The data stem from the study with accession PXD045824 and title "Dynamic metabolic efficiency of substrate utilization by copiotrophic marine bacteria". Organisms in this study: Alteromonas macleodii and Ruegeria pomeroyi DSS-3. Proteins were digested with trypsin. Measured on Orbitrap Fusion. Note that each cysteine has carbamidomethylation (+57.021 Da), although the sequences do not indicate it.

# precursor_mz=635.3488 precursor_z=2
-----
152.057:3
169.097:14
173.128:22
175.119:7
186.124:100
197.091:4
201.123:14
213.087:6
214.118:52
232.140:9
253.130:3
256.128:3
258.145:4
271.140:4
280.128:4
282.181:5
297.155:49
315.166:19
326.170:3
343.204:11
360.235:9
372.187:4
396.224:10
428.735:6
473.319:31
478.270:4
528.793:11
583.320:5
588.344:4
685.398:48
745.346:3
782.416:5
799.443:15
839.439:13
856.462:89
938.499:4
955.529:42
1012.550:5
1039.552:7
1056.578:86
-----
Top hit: NVTVGNPDIKGR (99%)
Mods: none
Chemical formula: C53H92N18O18
Calculated monoisotopic mass: 1268.6837 Da
Intensity explained: 94%
Bond coverage: 10 of 11
Protein match: ATP-dependent zinc metalloprotease FtsH (ftsH, Q5LNU8)
Taxon: Ruegeria pomeroyi
Observed mass: 1268.683 Da
Peak annotations:
-----
152.057:3 "unknown"
169.097:14 "unknown"
173.128:22 "internal VT-CO"
175.119:7 "y1"
186.124:100 "a2"
197.091:4 "b2-NH3"
201.123:14 "internal VT"
213.087:6 "internal PD"
214.118:52 "b2"
232.140:9 "y2"
253.130:3 "unknown"
256.128:3 "unknown"
258.145:4 "internal TVG"
271.140:4 "internal VGN"
280.128:4 "unknown"
282.181:5 "unknown"
297.155:49 "b3-H2O"
315.166:19 "b3"
326.170:3 "internal PDI"
343.204:11 "y6++"
360.235:9 "y3"
372.187:4 "internal TVGN"
396.224:10 "b4-H2O"
428.735:6 "y8++"
473.319:31 "y4"
478.270:4 "y9++"
528.793:11 "y10++"
583.320:5 "unknown"
588.344:4 "y5"
685.398:48 "y6"
745.346:3 "unknown"
782.416:5 "y7-NH3"
799.443:15 "y7"
839.439:13 "y8-NH3"
856.462:89 "y8"
938.499:4 "y9-NH3"
955.529:42 "y9"
1012.550:5 "unknown"
1039.552:7 "y10-NH3"
1056.578:86 "y10"
-----